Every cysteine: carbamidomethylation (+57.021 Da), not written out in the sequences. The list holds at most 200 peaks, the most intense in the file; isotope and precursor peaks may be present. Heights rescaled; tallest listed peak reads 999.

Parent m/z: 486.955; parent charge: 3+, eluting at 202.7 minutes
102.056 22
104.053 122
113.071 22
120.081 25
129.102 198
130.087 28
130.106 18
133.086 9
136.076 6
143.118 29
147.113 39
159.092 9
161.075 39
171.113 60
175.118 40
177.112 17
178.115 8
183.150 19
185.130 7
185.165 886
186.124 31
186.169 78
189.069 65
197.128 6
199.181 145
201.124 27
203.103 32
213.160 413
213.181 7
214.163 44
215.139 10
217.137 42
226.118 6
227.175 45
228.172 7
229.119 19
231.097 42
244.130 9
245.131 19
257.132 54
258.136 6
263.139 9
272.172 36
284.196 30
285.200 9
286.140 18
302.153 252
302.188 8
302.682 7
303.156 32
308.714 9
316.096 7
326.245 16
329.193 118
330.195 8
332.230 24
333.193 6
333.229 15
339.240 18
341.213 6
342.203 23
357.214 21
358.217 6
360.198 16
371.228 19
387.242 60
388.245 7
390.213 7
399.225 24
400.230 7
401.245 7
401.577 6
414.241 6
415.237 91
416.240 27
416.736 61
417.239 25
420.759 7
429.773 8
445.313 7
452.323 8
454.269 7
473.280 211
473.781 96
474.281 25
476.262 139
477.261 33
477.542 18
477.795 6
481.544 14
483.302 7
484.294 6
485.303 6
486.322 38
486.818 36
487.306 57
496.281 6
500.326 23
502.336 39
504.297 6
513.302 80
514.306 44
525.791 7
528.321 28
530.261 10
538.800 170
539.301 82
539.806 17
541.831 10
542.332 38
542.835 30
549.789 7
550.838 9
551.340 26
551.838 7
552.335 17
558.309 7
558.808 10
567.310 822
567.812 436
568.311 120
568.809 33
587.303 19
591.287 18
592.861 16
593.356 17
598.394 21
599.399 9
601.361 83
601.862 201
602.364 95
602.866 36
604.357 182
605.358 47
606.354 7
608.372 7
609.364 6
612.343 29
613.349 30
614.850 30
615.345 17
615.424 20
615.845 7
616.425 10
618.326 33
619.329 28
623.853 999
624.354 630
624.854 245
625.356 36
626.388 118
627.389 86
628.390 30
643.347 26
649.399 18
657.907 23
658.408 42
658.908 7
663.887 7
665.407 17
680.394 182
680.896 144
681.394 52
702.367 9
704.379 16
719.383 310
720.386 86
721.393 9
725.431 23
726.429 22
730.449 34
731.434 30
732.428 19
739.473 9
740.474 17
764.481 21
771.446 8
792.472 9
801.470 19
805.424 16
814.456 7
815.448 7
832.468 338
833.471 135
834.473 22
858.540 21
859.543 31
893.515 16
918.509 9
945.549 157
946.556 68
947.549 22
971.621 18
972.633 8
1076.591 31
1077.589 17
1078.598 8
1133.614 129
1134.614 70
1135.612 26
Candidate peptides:
  VLIGMLLDKFGPR | very strong
Modifications: none
Chemical formula: C68H115N17O16S
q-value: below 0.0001
Residues whose order the peaks leave open: none
Ions assigned:
104.053: imm. M
120.081: imm. F
143.118: internal-IG-CO
161.075: internal-GM-CO
171.113: internal-IG
175.118: y1
185.165: a2
186.169: a2 M+1
189.069: internal-GM
199.181: internal-LI-CO
201.124: internal-LD-CO
213.160: b2
214.163: b2 M+1
217.137: internal-ML-CO
227.175: internal-LI
229.119: internal-LD
244.130: internal-DK
245.131: internal-ML
272.172: y2
284.196: internal-LIG
285.200: internal-LIG M+1
302.153: internal-IGM
302.682: y5²⁺
303.156: internal-IGM M+1
326.245: b3
329.193: y3
330.195: y3 M+1
333.193: internal-KFG
342.203: internal-LLD
357.214: internal-LDK
358.217: internal-MLL
360.198: y6²⁺
415.237: internal-LIGM
416.240: y11³⁺
416.736: y7²⁺
417.239: y7²⁺ M+1
473.280: y8²⁺
473.781: y8²⁺ M+1
474.281: y8²⁺ M+2
476.262: y4
477.261: y4 M+1
538.800: y9²⁺
539.301: y9²⁺ M+1
539.806: y9²⁺ M+2
558.309: y10-H2O²⁺
567.310: y10²⁺
567.812: y10²⁺ M+1
568.311: y10²⁺ M+2
568.809: y10²⁺ M+3
604.357: y5
605.358: y5 M+1
614.850: y11-H2O²⁺
623.853: y11²⁺
624.354: y11²⁺ M+1
624.854: y11²⁺ M+2
625.356: y11²⁺ M+3
680.394: y12²⁺
680.896: y12²⁺ M+1
681.394: y12²⁺ M+2
719.383: y6
720.386: y6 M+1
721.393: y6 M+2
740.474: b7
814.456: y7-H2O
815.448: y7-NH3
832.468: y7
833.471: y7 M+1
834.473: y7 M+2
945.549: y8
946.556: y8 M+1
1076.591: y9
1077.589: y9 M+1
1078.598: y9 M+2
1133.614: y10
1134.614: y10 M+1
1135.612: y10 M+2

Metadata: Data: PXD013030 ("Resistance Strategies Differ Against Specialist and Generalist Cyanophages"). Conditions of this sample: organism: Synechococcus; treatment: cyanophage infection. The proteins were cleaved with trypsin. These are HCD spectra acquired on Q Exactive.